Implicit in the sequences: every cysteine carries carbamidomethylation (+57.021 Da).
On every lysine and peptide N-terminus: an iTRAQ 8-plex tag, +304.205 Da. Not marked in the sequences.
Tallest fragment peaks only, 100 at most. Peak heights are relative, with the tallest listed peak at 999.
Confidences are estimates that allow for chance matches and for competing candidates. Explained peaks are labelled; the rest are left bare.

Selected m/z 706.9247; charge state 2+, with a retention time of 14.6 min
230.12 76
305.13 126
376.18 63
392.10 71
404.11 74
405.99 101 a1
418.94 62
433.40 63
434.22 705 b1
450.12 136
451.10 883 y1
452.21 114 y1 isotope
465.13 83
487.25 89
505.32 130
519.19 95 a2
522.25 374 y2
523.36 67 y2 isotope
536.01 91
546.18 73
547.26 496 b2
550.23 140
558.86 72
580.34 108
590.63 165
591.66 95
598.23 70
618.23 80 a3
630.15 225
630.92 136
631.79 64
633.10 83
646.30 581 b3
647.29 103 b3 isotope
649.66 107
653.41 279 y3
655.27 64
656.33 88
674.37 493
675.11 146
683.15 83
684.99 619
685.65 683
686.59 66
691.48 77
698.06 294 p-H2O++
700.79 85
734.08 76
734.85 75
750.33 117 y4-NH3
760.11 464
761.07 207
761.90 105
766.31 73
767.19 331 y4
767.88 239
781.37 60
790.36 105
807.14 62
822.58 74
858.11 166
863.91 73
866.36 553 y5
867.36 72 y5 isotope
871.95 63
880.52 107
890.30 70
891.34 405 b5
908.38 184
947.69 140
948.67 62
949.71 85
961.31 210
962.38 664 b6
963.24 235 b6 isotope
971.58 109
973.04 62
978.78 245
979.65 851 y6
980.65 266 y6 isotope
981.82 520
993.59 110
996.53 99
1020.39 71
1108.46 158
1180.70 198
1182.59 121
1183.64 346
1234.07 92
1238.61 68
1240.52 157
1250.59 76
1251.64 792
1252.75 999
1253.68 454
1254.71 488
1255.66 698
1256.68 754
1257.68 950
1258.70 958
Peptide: EIVNMAK
Conf.: near certain, 99%
Modifications: only the fixed ones
Chemical formula: C48[13C]14H109N15[15N]2O17S
Explained intensity: 32%
Bond coverage: 6 of 6
From protein: Amidophosphoribosyltransferase (ADE4, P04046)
Position in protein: 384-390
Protein's organism: Saccharomyces cerevisiae
Observed mass: 1411.835 Da
Stretches of unproven order: none

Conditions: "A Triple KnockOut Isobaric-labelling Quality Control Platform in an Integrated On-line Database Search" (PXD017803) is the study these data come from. The sample was taken from Saccharomyces cerevisiae. Digestion enzyme: trypsin. Fragmentation by CID. Fragment m/z values are accurate only to about 0.5.